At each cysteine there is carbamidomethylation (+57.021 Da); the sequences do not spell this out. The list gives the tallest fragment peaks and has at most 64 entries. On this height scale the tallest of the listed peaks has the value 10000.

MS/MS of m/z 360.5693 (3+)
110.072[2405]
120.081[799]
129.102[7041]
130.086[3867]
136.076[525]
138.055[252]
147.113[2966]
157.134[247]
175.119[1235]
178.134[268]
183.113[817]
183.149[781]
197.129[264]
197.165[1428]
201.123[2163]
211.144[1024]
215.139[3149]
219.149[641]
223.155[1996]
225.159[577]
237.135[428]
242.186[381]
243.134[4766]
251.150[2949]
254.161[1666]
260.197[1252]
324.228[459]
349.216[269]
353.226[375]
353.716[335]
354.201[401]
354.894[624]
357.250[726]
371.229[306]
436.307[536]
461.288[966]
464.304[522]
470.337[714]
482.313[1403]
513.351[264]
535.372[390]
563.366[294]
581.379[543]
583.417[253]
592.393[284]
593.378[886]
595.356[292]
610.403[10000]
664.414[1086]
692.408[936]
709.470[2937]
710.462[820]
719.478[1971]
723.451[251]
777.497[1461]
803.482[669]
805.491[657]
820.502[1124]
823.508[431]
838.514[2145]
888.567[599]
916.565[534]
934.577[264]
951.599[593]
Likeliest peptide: KLEVPRPLK
Estimated probability: 0.99
Modified residues: none; Molecular formula: C50H90N14O12; Calculated monoisotopic mass: 1078.6863 Da; Intensity explained: 47%; Bond coverage: 8 of 8; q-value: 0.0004; Precursor neutral mass: 1078.686 Da; Residues the ladder does not order: none
Assignments:
129.102  y1-H2O+
130.086  y1-NH3+
147.113  y1+
225.159  b2-NH3+
242.186  b2+
260.197  y2+
353.226  b6-H2O++
353.716  b6-NH3++
354.201  b3-NH3+
354.894  precursor-NH3+++
357.250  y3+
371.229  b3+
513.351  y4+
593.378  y5-NH3+
610.403  y5+
709.470  y6+
723.451  b6+
803.482  b7-NH3+
820.502  b7+
838.514  y7+
916.565  b8-NH3+
934.577  y8-NH3+
951.599  y8+

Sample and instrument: The study covers Spodoptera frugiperda and Trichoplusia ni. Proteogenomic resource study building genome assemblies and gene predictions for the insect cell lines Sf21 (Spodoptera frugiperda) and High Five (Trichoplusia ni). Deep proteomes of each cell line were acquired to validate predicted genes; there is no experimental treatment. Recorded for this sample: strain: Sf21; material: cells; extract: tryptic peptides, high pH reversed-phase prefractionated; method: MaxQuant Andromeda peak list, HCD FTMS. Cleaved with trypsin. The peak lists were processed by MaxQuant, which moves fragments of known charge to their 1+ m/z.